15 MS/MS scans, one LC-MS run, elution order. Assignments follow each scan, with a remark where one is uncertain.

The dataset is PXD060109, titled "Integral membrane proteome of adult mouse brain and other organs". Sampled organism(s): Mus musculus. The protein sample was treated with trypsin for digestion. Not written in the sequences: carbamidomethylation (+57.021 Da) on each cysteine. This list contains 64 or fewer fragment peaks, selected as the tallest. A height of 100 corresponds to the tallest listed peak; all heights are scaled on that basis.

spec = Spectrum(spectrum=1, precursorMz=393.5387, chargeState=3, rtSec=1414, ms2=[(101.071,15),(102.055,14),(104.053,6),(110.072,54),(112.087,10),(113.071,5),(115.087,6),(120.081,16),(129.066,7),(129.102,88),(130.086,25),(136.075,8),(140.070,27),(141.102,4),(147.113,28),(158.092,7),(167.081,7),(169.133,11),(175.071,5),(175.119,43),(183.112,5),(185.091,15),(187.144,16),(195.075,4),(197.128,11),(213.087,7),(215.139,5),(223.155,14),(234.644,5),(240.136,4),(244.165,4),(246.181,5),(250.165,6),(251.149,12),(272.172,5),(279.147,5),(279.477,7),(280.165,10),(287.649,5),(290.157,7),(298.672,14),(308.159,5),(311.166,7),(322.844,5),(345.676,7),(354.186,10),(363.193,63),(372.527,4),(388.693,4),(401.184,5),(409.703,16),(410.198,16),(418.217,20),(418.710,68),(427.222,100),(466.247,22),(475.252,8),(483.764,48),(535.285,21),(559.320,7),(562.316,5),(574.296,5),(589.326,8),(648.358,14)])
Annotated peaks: imm(Q) 101.071; imm(E) 102.055; imm(H) 110.072; imm(R-NH3) 112.087; y_1-NH3 158.092; y_1 175.119; a_2 185.091; int(TL-CO) 187.144; b_2-H2O 195.075; int(TL-H2O) 197.128; b_2 213.087; int(TL) 215.139; y_3++ 234.644; y_4-NH3++ 290.157; y_4++ 298.672; b_3-H2O 308.159; y_7+++ 322.844; y_5-H2O++ 354.186; y_5++ 363.193; y_6-H2O++ 418.217; y_6-NH3++ 418.710; y_6++ 427.222; y_7-NH3++ 475.252; y_7++ 483.764
Putative peptide: [-17.0265]-QTLQEQHRR (99%)

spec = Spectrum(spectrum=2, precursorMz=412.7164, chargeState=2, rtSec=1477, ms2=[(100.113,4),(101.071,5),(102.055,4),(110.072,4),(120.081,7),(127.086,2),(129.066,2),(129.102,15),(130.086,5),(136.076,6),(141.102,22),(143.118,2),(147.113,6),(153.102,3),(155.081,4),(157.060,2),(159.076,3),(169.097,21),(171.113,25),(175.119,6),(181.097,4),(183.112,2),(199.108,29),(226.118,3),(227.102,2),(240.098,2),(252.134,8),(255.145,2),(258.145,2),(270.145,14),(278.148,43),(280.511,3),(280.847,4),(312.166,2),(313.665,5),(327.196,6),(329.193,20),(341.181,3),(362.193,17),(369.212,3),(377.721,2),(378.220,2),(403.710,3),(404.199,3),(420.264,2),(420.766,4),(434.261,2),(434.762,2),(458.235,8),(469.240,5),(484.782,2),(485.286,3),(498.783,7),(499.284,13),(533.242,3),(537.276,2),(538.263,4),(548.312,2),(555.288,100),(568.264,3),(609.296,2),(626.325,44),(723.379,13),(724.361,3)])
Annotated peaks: imm(E) 102.055; int(GP-CO) 127.086; int(PA-CO) 141.102; int(GP) 155.081; int(PA) 169.097; a_2 171.113; y_1 175.119; b_2-H2O 181.097; b_2 199.108; int(PE) 227.102; b_3-H2O 252.134; y_2-NH3 255.145; b_3 270.145; y_5++ 278.148; y_3-NH3 312.166; y_6++ 313.665; y_3 329.193; y_7++ 362.193; parent-H2O++ 403.710; parent-NH3++ 404.199; y_4 458.235; y_5-H2O 537.276; y_5-NH3 538.263; y_5 555.288; y_6-NH3 609.296; y_6 626.325; y_7 723.379
Putative peptide: TPAPEGPR (99%)

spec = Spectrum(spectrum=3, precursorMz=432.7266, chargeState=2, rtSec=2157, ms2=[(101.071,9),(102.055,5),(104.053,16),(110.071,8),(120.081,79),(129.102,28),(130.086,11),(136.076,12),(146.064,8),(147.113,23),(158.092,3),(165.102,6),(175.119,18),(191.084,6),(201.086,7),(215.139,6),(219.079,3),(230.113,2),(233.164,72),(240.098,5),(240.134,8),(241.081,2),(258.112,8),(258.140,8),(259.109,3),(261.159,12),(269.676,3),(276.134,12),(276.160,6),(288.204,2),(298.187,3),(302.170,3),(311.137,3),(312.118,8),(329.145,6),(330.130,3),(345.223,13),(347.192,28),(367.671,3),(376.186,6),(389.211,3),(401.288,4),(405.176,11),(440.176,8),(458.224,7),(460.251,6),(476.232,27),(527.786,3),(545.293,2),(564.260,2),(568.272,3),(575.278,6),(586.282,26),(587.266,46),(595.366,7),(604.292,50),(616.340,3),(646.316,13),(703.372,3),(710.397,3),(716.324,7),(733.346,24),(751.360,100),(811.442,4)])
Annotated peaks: imm(Q) 101.071; imm(E) 102.055; imm(F) 120.081; y_1-H2O 129.102; y_1-NH3 130.086; y_1 147.113; int(EA) 201.086; a_2 233.164; y_2-H2O 258.140; b_2 261.159; int(FQ) 276.134; y_2 276.160; int(QEA-H2O) 311.137; int(EAE-H2O) 312.118; int(QEA) 329.145; int(EAE) 330.130; y_3 347.192; y_6-NH3++ 367.671; y_6++ 376.186; b_3 389.211; int(FQE) 405.176; y_4-H2O 458.224; y_4 476.232; y_5-H2O 586.282; y_5-NH3 587.266; y_5 604.292; y_6-H2O 733.346; y_6 751.360
Putative peptide: IFQEAEK (99%)
Probable co-eluting peptide: MSADDGIR [z=2] - y_1 175.119; b_2 219.079; y_2 288.204; y_3 345.223; y_4 460.251; y_5 575.278; y_6 646.316

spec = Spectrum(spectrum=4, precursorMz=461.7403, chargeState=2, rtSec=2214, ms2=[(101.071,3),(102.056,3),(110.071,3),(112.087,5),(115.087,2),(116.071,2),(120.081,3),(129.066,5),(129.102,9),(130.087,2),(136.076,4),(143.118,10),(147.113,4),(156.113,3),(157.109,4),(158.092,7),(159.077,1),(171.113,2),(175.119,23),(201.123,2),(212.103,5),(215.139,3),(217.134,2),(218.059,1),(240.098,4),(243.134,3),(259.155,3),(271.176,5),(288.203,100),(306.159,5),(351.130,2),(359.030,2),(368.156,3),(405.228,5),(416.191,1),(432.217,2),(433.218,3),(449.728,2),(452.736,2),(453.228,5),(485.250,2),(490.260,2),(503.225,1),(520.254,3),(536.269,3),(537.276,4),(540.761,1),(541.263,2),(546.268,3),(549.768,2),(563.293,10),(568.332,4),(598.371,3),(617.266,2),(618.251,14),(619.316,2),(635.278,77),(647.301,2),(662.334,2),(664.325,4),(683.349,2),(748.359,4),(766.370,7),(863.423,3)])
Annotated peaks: imm(E) 102.056; imm(R-NH3) 112.087; imm(F) 120.081; y_1-H2O 157.109; y_1-NH3 158.092; y_1 175.119; y_2-NH3 271.176; y_2 288.203; a_3 405.228; b_3-NH3 416.191; b_3 433.218; parent-H2O++ 452.736; parent-NH3++ 453.228; y_4 490.260; b_4-NH3 503.225; b_4 520.254; b_5-H2O 617.266; b_5-NH3 618.251; b_5 635.278; b_6 748.359; y_6 766.370
Putative peptide: RFESDLR (99%)

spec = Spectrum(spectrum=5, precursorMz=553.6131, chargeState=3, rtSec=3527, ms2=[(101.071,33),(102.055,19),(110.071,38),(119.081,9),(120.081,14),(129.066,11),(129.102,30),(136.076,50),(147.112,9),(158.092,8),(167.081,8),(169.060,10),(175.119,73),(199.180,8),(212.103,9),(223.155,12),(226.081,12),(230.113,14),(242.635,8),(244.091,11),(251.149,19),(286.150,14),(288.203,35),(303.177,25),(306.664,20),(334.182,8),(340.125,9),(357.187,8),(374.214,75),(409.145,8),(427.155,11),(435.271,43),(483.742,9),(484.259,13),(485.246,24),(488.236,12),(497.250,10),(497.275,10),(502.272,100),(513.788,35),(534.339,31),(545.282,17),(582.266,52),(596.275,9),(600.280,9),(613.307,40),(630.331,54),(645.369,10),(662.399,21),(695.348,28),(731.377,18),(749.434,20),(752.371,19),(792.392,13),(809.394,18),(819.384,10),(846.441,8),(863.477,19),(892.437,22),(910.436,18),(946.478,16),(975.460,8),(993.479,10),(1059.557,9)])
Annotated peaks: imm(Q) 101.071; a_1 102.055; imm(H) 110.071; imm(Y) 136.076; y_1-NH3 158.092; b_2-H2O 169.060; y_1 175.119; int(TQ-H2O) 212.103; int(LH-CO) 223.155; int(TQ) 230.113; int(LH) 251.149; y_2-NH3 286.150; y_2 303.177; b_6++ 357.187; y_3 374.214; y_4-H2O 484.259; y_4-NH3 485.246; y_4 502.272; b_5-H2O 582.266; b_5 600.280; y_5-NH3 613.307; y_5 630.331; b_6-H2O 695.348; y_6 731.377; b_7-H2O 752.371; b_8-H2O 809.394; b_9-H2O 910.436; y_9 946.478; y_10 1059.557
Putative peptide: EGYLHIGGTTQQAQR (99%)

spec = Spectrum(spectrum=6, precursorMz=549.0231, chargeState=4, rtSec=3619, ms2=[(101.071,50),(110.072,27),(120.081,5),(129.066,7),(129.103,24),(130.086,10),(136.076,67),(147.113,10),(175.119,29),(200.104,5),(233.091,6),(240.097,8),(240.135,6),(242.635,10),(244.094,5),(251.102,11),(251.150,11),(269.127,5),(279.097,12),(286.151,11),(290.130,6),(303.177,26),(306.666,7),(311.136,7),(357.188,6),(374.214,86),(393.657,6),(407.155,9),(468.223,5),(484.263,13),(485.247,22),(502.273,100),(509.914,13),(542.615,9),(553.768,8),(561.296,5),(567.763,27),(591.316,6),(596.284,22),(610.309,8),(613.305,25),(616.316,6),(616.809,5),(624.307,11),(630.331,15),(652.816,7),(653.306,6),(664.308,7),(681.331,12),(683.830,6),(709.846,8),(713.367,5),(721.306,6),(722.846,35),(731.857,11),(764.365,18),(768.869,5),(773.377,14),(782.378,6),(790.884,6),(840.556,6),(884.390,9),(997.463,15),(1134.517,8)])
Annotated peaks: imm(Q) 101.071; imm(H) 110.072; imm(Y) 136.076; y_1 175.119; int(QA) 200.104; int(DQ) 244.094; a_2 251.102; int(LH) 251.150; b_2 279.097; y_2-NH3 286.151; y_2 303.177; y_3-NH3 357.188; y_3 374.214; b_3 407.155; y_4-H2O 484.263; y_4-NH3 485.247; y_4 502.273; b_9++ 567.763; y_5-NH3 613.305; b_10++ 624.307; y_5 630.331; b_11++ 652.816; b_12++ 681.331; y_6-H2O 713.367; b_13-H2O++ 722.846; b_13++ 731.857; b_14-H2O++ 773.377; b_14++ 782.378; b_8 997.463; b_9 1134.517
Putative peptide: YDQKEGYLHIGGTTQQAQR (99%)

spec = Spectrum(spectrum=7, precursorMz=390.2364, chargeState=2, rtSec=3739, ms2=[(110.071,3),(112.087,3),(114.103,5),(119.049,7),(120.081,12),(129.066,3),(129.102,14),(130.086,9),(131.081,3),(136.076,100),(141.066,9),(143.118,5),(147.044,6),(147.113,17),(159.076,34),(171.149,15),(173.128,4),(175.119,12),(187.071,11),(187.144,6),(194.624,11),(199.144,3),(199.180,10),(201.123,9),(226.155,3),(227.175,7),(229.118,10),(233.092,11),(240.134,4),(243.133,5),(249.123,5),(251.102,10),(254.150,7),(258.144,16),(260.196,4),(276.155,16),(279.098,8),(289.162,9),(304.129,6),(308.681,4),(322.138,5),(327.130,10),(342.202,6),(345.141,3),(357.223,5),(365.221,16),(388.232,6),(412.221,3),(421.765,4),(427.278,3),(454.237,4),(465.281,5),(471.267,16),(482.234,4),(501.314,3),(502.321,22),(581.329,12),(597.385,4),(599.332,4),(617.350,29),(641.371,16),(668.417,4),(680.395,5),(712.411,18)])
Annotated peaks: imm(F) 120.081; y_1-H2O 129.102; y_1-NH3 130.086; y_1 147.113; a_2 171.149; b_2 199.144; y_2 260.196; y_5 581.329; y_6 680.395
Putative peptide: VVSSFLK (80%); alternatively VVVTAYK (5%)

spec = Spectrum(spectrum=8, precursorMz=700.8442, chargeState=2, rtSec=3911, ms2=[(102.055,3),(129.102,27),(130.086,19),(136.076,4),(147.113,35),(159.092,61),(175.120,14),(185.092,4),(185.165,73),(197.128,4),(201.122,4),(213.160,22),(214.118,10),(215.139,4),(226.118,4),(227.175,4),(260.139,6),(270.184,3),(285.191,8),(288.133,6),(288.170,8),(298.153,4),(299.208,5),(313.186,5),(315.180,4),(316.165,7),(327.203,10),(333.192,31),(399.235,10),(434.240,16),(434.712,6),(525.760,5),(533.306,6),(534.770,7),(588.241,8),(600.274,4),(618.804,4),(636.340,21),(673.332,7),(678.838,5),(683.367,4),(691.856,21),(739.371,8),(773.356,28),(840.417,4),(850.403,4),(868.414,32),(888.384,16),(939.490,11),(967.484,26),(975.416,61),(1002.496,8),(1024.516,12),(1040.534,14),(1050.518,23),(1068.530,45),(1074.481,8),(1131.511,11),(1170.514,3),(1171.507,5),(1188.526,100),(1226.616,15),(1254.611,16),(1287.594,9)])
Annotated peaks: imm(Y) 136.076; y_1 175.120; a_2 185.165; b_2 213.160; int(VGG) 214.118; b_3 270.184; a_4 299.208; int(VGGV) 313.186; b_4 327.203; y_6 773.356; y_7 888.384; y_8 975.416; y_9 1074.481; y_10 1131.511; y_11-H2O 1170.514; y_11-NH3 1171.507; y_11 1188.526; y_12 1287.594
Putative peptide: IVGGVSDANSYYR (99%)
Probable co-eluting peptide: ELRPNEEVTWK [z=2] - y_1 147.113; y_2 333.192; b_3 399.235; y_3 434.240; y_4 533.306; b_6 739.371; b_7 868.414; b_8 967.484; b_9 1068.530; b_10 1254.611

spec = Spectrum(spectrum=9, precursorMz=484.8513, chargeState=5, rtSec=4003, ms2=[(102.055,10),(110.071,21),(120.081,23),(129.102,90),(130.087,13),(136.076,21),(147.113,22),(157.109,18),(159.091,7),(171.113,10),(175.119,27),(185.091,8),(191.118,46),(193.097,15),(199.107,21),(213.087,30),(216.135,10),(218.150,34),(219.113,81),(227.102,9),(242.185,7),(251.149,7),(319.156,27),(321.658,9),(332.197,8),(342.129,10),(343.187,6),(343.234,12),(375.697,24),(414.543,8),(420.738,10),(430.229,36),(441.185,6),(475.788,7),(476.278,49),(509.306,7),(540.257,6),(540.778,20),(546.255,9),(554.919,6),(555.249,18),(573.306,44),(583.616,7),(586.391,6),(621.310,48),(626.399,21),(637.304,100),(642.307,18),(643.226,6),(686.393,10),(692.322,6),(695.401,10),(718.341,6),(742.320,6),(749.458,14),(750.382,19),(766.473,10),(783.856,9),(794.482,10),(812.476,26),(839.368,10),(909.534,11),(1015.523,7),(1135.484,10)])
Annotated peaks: imm(E) 102.055; imm(H) 110.071; y_1-H2O 129.102; y_1-NH3 130.087; y_1 147.113; imm(W) 159.091; b_2 242.185; y_3 343.234; y_10+++ 414.543; b_9++ 540.778; y_10++ 621.310; y_8 1015.523
Putative peptide: IKPHLM[+15.9949]SQEVPEDWDKQPVK (90%)
Probable co-eluting peptide: AFLPVM[+15.9949]M[+15.9949]K [z=2] - b_2 219.113; b_3 332.197; y_3 441.185; y_5 637.304; y_6 750.382

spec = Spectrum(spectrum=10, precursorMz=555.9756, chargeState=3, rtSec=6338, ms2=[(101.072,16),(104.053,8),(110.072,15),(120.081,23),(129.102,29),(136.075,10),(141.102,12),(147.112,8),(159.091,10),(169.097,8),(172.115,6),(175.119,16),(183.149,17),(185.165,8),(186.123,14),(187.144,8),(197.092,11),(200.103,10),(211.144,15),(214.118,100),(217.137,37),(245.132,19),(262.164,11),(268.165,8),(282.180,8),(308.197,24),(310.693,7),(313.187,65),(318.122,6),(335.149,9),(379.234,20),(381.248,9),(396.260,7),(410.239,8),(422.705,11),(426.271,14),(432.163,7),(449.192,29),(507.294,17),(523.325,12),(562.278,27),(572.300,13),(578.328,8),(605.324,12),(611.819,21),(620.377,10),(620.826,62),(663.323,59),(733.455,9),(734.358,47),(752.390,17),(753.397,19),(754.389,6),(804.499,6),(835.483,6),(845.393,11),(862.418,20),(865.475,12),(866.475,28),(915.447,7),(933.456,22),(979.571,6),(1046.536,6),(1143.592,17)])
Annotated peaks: imm(Q) 101.072; y_1 175.119; int(IP-CO) 183.149; a_2 186.123; b_2-NH3 197.092; int(AQ) 200.103; int(IP) 211.144; b_2 214.118; int(PLA) 282.180; int(IPP) 308.197; b_3 313.187; y_2-NH3 318.122; y_2 335.149; int(PPLA) 379.234; int(PLAQ) 410.239; y_7-H2O++ 422.705; b_4 426.271; y_3-NH3 432.163; y_3 449.192; int(PPLAQ) 507.294; b_5 523.325; y_4 562.278; y_10++ 572.300; int(PPLAQA) 578.328; y_11-H2O++ 611.819; b_6 620.377; y_11++ 620.826; y_5 663.323; b_7 733.455; y_6 734.358; b_8 804.499; y_7-NH3 845.393; y_7 862.418; y_8-H2O 915.447; y_8 933.456; y_9 1046.536; y_10 1143.592
Putative peptide: VNVIPPLAQATINCR (99%)

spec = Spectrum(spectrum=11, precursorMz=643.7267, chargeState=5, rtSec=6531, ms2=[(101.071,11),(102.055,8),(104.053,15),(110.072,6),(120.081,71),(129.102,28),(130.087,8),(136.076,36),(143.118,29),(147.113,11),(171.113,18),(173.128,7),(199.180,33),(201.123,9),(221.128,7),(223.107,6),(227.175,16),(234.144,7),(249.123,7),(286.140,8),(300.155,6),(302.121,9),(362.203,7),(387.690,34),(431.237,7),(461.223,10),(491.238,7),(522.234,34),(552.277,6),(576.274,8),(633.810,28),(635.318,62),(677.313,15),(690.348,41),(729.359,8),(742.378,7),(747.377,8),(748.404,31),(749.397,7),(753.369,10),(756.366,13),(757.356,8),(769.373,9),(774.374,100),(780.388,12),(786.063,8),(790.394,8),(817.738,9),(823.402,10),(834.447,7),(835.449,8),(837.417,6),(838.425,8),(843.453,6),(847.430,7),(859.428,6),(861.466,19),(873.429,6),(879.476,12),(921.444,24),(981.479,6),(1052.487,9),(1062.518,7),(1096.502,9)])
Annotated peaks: imm(Q) 101.071; imm(E) 102.055; imm(H) 110.072; y_1-H2O 129.102; y_1-NH3 130.087; imm(Y) 136.076; a_2 143.118; y_1 147.113; b_2 171.113; y_2 234.144; b_3 286.140; int(ADL) 300.155; y_3 362.203; y_4 522.234; y_5 635.318; b_19+++ 742.378; y_6 748.404; b_20+++ 780.388; y_7-NH3 859.428
Putative peptide: VADLEHENALLKDEKEYLNNQILCQSK (90%)
Probable co-eluting peptide: LIYSTSLTMFPTNNNSK [z=3] - b_2 227.175; y_5 576.274; y_7 774.374; b_8 879.476; y_8 921.444; y_9 1052.487

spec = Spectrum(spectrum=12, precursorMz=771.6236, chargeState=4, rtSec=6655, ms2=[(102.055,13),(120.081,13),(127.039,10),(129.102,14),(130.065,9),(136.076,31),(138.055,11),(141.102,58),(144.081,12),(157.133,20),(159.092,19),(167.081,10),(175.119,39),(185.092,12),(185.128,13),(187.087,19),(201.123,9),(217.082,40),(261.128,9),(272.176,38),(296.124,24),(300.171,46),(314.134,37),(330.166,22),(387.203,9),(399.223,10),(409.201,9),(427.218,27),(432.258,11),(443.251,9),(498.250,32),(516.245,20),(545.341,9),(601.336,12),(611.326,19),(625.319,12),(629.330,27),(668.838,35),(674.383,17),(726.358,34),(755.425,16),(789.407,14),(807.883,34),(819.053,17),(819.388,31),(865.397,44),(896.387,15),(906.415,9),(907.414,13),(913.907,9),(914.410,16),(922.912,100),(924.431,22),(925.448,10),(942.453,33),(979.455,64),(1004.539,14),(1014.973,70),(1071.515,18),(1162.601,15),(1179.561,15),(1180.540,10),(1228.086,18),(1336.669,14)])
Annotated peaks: imm(E) 102.055; imm(Y) 136.076; int(IA-CO) 157.133; imm(W) 159.092; int(PS-H2O) 167.081; y_1 175.119; int(PS) 185.092; int(IA) 185.128; int(SE) 217.082; a_2 272.176; int(PSE-H2O) 296.124; b_2 300.171; int(PSE) 314.134; int(SEI) 330.166; b_3 387.203; int(SEIP) 427.218; y_3 432.258; b_4 516.245; y_4 545.341; a_5 601.336; b_5-H2O 611.326; y_11++ 625.319; b_5 629.330; y_12++ 668.838; y_5 674.383; y_13++ 726.358; y_6 789.407; y_14++ 807.883; y_22+++ 819.053; y_22+++ isotope 819.388; y_15++ 865.397; y_16-H2O++ 913.907; y_16-H2O++ isotope 914.410; y_16++ 922.912; b_8 942.453; y_17++ 979.455; y_8 1004.539; y_18++ 1014.973; y_19++ 1071.515; y_10 1162.601; y_21++ 1179.561; y_22++ 1228.086; y_12 1336.669
Putative peptide: LWSEIPSEIAIDDYDSSGTSKDEIKER (99%)

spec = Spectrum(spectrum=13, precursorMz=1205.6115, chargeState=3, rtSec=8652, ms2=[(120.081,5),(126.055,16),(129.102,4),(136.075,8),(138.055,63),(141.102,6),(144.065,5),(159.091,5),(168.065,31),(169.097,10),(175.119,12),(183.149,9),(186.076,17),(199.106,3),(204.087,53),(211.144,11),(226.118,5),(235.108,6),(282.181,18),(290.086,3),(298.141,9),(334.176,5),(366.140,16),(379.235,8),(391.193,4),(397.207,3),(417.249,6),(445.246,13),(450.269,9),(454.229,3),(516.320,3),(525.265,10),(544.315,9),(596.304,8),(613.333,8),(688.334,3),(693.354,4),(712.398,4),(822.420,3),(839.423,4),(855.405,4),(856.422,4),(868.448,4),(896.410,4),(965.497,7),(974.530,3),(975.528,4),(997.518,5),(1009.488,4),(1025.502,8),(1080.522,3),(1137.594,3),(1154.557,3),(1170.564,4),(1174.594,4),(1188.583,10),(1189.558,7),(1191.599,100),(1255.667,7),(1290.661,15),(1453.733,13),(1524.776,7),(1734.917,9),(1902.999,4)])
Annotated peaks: imm(F) 120.081; imm(Y) 136.075; imm(W) 159.091; y_1 175.119; int(GAP) 226.118; b_2 235.108; int(APL) 282.181; int(PAE) 298.141; b_3 334.176; int(PAPL) 379.235; y_3 391.193; int(PAEV) 397.207; int(PLAY) 445.246; int(PAPLA) 450.269; int(PAEVG) 454.229; int(PAEVGA) 525.265; int(PLAYV) 544.315; y_10++ 596.304; int(PAPLAY) 613.333; int(PEFNSL) 688.334; b_8 839.423; y_8 965.497; a_9 997.518; b_9 1025.502; b_10-H2O 1170.564; b_10 1188.583; y_10 1191.599; y_11 1290.661; y_12 1453.733; y_13 1524.776; y_15 1734.917; y_17 1902.999
Putative peptide: YAVFSTGLWYPAEVGAPAPLAYVPEFNSLLTDR (90%)

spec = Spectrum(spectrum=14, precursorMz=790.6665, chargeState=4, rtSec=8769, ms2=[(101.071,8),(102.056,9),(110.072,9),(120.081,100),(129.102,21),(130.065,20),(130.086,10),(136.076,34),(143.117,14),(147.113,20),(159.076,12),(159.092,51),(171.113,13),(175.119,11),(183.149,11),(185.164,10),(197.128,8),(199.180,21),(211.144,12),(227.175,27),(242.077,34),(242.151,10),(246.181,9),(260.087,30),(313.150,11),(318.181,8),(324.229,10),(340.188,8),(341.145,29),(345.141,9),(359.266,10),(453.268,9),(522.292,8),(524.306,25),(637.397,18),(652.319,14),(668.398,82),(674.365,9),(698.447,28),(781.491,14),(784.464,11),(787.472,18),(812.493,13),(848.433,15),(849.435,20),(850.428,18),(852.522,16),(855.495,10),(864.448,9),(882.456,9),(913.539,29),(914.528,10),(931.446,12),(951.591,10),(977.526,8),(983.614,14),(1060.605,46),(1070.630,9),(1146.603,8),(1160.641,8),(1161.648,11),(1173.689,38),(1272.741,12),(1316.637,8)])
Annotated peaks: imm(Q) 101.071; imm(E) 102.056; imm(F) 120.081; y_1-H2O 129.102; y_1-NH3 130.086; y_1 147.113; b_3-H2O 242.077; y_2 246.181; b_3 260.087; int(TNP) 313.150; int(PLL) 324.229; int(PLE) 340.188; b_4-H2O 341.145; y_3 359.266; int(PLEI) 453.268; y_9-NH3++ 522.292; int(PLLAE) 524.306; int(PLLAEI) 637.397; y_6 698.447; y_7 812.493; b_9-H2O 864.448; b_9 882.456; y_8 913.539; b_10-H2O 977.526; y_9 1060.605; y_10 1173.689; y_11 1272.741
Putative peptide: DGSVPLLAEIFAGGCAGGSQVIFTNPLEIVK (90%)

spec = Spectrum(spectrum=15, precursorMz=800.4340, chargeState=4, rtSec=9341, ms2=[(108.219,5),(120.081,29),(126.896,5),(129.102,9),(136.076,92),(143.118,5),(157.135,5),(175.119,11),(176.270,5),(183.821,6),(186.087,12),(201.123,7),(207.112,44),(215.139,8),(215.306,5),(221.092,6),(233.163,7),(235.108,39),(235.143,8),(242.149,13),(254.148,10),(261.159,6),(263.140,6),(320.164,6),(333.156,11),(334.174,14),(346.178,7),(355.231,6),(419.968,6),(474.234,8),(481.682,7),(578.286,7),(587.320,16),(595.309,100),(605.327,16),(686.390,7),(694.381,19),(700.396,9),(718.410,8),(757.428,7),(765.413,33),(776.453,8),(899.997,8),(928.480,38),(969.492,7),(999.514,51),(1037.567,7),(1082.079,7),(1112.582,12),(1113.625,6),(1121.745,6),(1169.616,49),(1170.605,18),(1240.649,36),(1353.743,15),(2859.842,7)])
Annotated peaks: imm(F) 120.081; imm(Y) 136.076; y_1 175.119; int(GQ) 186.087; int(SL) 201.123; a_2 207.112; int(TL) 215.139; int(GY) 221.092; int(FL-CO) 233.163; b_2 235.108; int(YV-CO) 235.143; int(LAG) 242.149; int(FL) 261.159; int(YV) 263.140; int(GQF) 333.156; b_3 334.174; int(LLAG) 355.231; b_5-H2O 474.234; y_4-NH3 578.286; b_6-H2O 587.320; y_4 595.309; b_6 605.327; y_5 694.381; b_7-H2O 700.396; b_7 718.410; b_8-H2O 757.428; y_6 765.413; y_16++ 899.997; y_7 928.480; y_8 999.514; b_10 1037.567; y_9 1112.582; y_10 1169.616; y_11 1240.649; y_12 1353.743
Putative peptide: AYVGTLIGYVYSLGQFLLAGIAYAVPHWR (99%)